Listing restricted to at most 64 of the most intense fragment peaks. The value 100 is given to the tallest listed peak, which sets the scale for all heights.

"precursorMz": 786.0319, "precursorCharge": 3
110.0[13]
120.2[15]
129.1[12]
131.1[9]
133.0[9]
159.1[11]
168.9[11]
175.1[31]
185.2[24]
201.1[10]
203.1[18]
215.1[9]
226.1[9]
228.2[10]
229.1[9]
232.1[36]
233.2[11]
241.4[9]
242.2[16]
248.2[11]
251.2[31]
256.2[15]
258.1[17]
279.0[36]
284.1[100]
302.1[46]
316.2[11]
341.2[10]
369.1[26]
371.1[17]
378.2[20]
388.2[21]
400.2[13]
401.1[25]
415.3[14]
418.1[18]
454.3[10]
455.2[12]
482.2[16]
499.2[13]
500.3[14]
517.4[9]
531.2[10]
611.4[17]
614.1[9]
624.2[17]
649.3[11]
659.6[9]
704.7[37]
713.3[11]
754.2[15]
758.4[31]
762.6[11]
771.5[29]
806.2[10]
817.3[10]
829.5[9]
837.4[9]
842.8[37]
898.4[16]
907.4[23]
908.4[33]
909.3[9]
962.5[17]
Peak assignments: b3-18 (284.1) | b3 (302.1) | y13^2 (842.8) | y2 (232.1) | y7 (908.4) | y1 (175.1) | y6 (771.5) | y3 (369.1) | y3^2 or b2-18 (185.2) | y14^2 (907.4) | b2 (203.1) | y5 (611.4) | y4 (482.2) | F immonium (120.2) | b4 (415.3) | H immonium (110.0) | y11^2 (713.3) | y10^2 (649.3) | y2-17 (215.1) | y7 13C (909.3)
Plausible peptides: {"DSVIQEC[Carbamidomethyl]VQFLEHC[Carbamidomethyl]ELHGR": 0.99}
Explained intensity: 45%
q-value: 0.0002
Measured neutral mass: 2355.074 Da

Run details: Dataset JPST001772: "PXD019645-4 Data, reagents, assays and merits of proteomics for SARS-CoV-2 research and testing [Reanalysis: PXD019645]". Protease used: trypsin. Data acquired on Orbitrap Fusion Lumos. Expect fragment mass errors of up to 0.5 m/z.